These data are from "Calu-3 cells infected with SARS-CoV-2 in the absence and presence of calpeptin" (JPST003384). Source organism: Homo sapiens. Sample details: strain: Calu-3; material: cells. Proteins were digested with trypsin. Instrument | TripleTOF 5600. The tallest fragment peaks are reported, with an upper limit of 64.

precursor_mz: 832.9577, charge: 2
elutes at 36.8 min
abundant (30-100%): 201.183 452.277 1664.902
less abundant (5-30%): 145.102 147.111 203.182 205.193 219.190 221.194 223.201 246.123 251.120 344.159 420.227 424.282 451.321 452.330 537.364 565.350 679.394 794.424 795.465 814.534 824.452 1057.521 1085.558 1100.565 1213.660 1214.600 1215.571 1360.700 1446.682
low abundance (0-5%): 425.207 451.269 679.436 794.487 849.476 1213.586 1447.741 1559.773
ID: (+304.21)-FINDQYEK(+304.21) - 95%
Modifications: an iTRAQ 8-plex tag on the N-terminus and an iTRAQ 8-plex tag on K8; Calculated mass: 1663.9031 Da; Mass error: -1.3 ppm; Bond coverage: 5 of 7; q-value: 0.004; Protein: Septin-9 (SEPTIN9, Q9UHD8); Measured neutral mass: 1663.901 Da
Fragment matches: y1 (451.32), y6 (1100.57), y7 (1213.66), b1 (452.28), b4 (794.42), b6 (1085.56), b7 (1214.60), a1 (424.28), a2 (537.36), parent-NH3++ (824.45), parent (1664.90)